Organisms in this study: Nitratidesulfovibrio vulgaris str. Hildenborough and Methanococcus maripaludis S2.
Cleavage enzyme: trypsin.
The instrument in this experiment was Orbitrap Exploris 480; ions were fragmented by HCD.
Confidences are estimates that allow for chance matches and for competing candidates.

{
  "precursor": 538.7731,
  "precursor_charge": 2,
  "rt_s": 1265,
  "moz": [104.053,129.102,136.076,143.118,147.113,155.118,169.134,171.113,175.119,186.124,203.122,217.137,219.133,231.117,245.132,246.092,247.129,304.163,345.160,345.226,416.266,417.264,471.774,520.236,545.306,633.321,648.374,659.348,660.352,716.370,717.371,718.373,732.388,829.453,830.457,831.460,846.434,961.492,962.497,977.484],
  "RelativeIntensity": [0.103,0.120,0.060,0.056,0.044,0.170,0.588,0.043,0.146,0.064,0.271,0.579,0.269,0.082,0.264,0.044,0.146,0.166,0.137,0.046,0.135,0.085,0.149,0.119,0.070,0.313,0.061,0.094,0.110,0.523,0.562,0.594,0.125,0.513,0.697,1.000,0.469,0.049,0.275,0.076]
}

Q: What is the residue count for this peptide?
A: Residues: 9.

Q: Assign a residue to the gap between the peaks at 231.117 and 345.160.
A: Between the peaks lies a gap of 114.043, matching asparagine (N), for which the residue mass is 114.043.

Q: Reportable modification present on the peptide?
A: Modifications to report: none.

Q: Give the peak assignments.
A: 104.053 [M immonium], 175.119 [y(1)], 203.122 [a(2)], 231.117 [b(2)], 304.163 [y(2)], 345.160 [b(3)], 520.236 [y(4)], 633.321 [y(5)], 732.388 [y(6)], 846.434 [y(7)], 977.484 [y(8)]

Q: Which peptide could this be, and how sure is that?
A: VMNVLTDER
Match confidence: 0.99
Other possibilities: none

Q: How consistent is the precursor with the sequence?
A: Calculated m/z: 538.7739; error: -1.4 ppm.

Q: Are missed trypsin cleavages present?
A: No.

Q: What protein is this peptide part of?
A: Pyruvate carboxylase subunit B (pycB, Q6M0D1, Methanococcus maripaludis), residues 348 to 356.